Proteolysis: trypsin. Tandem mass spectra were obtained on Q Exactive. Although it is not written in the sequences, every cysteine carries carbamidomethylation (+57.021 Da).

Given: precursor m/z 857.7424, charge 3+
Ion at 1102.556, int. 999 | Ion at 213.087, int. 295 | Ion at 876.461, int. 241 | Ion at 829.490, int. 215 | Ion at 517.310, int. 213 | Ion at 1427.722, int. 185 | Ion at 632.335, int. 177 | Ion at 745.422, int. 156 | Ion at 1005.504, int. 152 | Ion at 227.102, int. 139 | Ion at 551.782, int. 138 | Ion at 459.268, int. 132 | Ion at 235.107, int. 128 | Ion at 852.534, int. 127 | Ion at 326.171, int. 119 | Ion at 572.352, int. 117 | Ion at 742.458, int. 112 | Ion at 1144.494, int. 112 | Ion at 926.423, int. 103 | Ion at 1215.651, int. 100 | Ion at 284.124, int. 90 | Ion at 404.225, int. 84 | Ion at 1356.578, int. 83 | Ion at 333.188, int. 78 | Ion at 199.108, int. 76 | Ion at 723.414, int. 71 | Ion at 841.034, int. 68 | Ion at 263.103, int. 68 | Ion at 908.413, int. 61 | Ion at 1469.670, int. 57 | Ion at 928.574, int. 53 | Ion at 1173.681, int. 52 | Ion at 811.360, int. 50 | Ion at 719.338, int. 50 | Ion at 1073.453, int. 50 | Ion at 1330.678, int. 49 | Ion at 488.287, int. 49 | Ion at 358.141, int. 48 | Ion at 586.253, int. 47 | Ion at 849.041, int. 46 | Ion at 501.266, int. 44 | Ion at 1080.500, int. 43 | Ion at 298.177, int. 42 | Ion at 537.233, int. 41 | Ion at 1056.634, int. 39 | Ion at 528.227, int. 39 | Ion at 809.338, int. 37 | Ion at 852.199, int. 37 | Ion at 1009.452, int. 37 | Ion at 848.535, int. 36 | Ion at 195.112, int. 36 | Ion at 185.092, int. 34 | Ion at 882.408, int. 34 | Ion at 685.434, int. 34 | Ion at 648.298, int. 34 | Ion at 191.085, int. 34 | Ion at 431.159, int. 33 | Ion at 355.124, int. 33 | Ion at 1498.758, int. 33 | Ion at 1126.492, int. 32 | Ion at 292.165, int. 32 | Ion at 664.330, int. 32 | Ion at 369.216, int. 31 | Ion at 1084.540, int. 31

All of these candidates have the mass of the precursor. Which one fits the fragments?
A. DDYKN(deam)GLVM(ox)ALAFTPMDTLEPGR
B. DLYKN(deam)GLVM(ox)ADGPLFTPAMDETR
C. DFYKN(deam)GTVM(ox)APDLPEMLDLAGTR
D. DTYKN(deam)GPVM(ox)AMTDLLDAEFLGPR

Choose C, DFYKN(deam)GTVM(ox)APDLPEMLDLAGTR.

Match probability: 90%
Assigned peaks:
PD-CO internal: 185.09
PE-CO internal: 199.11
PD internal: 213.09
PE internal: 227.10
a2: 235.11
b2: 263.10
APD internal: 284.12
YK internal: 292.17
PDL internal: 326.17
y3: 333.19
PEM internal: 358.14
y4: 404.23
M(ox)APD internal: 431.16
y5: 517.31
b9-H2O++: 528.23
b9++: 537.23
y10++: 551.78
PEMLD internal: 586.25
y6: 632.34
y7: 745.42
y8: 876.46
b8-H2O: 908.41
b8: 926.42
y9: 1005.50
b9: 1073.45
b10-CH4SO: 1080.50
y10-H2O: 1084.54
y10: 1102.56
b10-H2O: 1126.49
b10: 1144.49
y11: 1215.65
y12: 1330.68
b12: 1356.58
y13: 1427.72
b13: 1469.67
y14: 1498.76